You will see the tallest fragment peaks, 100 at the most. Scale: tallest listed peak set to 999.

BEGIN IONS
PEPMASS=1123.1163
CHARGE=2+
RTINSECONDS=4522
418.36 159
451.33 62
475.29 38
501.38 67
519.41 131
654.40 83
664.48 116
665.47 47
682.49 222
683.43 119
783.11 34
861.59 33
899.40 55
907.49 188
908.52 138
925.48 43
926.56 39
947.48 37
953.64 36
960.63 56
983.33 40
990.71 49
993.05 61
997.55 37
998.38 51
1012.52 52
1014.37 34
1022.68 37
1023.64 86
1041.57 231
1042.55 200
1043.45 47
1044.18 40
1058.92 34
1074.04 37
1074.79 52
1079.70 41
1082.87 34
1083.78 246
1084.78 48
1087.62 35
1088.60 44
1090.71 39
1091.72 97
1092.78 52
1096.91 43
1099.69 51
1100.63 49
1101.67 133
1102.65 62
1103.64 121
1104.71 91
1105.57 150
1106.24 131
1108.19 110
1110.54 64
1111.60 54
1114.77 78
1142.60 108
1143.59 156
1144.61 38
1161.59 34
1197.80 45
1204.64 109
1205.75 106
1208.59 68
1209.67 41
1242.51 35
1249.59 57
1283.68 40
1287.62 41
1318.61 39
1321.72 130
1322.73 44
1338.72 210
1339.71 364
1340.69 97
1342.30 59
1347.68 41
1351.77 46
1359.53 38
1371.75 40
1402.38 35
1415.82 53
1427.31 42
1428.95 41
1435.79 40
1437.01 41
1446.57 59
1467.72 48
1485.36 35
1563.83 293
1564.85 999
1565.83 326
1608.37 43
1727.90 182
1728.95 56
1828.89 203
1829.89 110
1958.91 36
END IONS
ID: [+304.2071]-LTYPQPVTPWNVQELR, strong
Molecular formula: C98[13C]7H162N24[15N]2O28; Explained intensity: 33%; Bonds covered: 7 of 15; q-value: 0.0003; Precursor neutral mass: 2244.218 Da
Explained peaks:
| m/z | ion |
|---|---|
| 418.36 | b1 |
| 501.38 | b2-H2O |
| 519.41 | b2 |
| 654.40 | a3 |
| 664.48 | b3-H2O |
| 665.47 | b3-H2O isotope |
| 682.49 | b3 |
| 683.43 | b3 isotope |
| 907.49 | b5 |
| 908.52 | b5 isotope |
| 1023.64 | y8-H2O |
| 1041.57 | y8 |
| 1103.64 | b7 |
| 1104.71 | b7 isotope |
| 1142.60 | y9 |
| 1204.64 | b8 |
| 1283.68 | b9-H2O |
| 1321.72 | y11-NH3 |
| 1322.73 | y11-NH3 isotope |
| 1338.72 | y11 |
| 1563.83 | y13 |
| 1828.89 | b13 |
| 1829.89 | b13 isotope |

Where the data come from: Organism of origin: Homo sapiens. Conditions of this sample: strain: HEK293T; material: cultured cells; extract: AHA-labelled newly synthesized proteins, streptavidin enrichment. Digest: trypsin. Spectra were acquired by CID fragmentation; the instrument was Orbitrap Fusion Lumos. Low-resolution MS/MS; allow 0.5 m/z on fragment masses.